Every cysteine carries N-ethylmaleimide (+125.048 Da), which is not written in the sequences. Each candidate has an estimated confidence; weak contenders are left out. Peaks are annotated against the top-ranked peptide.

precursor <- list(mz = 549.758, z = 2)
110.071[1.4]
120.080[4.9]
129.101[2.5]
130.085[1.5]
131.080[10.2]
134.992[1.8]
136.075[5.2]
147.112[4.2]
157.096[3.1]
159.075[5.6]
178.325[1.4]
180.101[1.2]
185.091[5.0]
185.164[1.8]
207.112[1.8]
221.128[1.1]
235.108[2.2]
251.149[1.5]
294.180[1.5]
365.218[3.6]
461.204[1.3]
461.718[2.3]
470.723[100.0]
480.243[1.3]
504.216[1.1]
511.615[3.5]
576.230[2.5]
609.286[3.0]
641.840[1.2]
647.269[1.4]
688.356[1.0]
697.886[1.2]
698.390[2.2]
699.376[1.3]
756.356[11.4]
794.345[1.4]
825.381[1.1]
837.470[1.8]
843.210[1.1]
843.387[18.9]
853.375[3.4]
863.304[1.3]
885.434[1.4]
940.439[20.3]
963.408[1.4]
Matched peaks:
147.112	y1
294.180	y2
365.218	y3
480.243	y4
609.286	y5
756.356	y6
843.387	y7
940.439	y8
470.723	y8²⁺
159.075	b2
129.101	y1-H2O
130.085	y1-NH3
825.381	y7-H2O
461.718	y8-H2O²⁺
131.080	a2
157.096	int(PS-CO)
185.091	int(PS)
207.112	int(SF-CO)
235.108	int(SF)
461.204	int(PSFE)
576.230	int(PSFED)
647.269	int(PSFEDA)
120.080	immonium F
Ranked matches:
- SAPSFEDAFK: 0.99
Mods: none; Chemical formula: C50H71N11O17; Calculated mass: 1097.5029 Da; Stretches of unproven order: S1-A2

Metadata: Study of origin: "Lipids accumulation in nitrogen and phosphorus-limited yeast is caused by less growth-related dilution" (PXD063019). Species listed for the study: Yarrowia lipolytica and Rhodotorula toruloides. Conditions of this sample: strain: IFO0880; material: cells; method: label-free data-dependent acquisition, Orbitrap Fusion Lumos. The peptides come from proteins digested with trypsin. Fragment ions were generated by HCD.